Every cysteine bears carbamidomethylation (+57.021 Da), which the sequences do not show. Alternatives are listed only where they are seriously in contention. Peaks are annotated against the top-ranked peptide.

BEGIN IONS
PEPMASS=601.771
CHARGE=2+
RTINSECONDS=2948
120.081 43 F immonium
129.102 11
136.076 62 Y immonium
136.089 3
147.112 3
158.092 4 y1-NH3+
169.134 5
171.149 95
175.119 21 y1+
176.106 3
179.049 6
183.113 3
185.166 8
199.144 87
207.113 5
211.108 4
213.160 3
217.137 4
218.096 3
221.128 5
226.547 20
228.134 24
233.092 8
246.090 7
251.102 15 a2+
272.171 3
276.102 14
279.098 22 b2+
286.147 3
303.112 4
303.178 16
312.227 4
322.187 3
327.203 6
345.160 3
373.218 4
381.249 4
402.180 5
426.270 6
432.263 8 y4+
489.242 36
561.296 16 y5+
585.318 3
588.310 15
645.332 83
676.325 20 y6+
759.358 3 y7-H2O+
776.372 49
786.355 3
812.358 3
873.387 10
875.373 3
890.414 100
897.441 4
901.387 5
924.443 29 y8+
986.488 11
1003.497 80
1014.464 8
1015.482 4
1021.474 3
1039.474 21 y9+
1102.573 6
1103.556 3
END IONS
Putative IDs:
  YDFTDETGVR [very high, 99%]
Formula: C52H75N13O20
Intensity explained: 24%
Backbone bonds with an ion: 6 of 9
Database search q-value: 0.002
Protein match: DUF1015 domain-containing protein (Ferpe_0324, H9UAC2)
Position in protein: 170-179
Neutral mass: 1201.527 Da
Cleavage: one end was not made by the enzyme

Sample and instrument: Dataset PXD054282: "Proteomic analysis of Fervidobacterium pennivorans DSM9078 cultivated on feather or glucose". Organism of origin: Fervidobacterium pennivorans DSM 9078. Sample conditions: strain: DSM 9078; genome: CP003260. Peptides were produced with trypsin as the protease. The instrument was Orbitrap Exploris 480.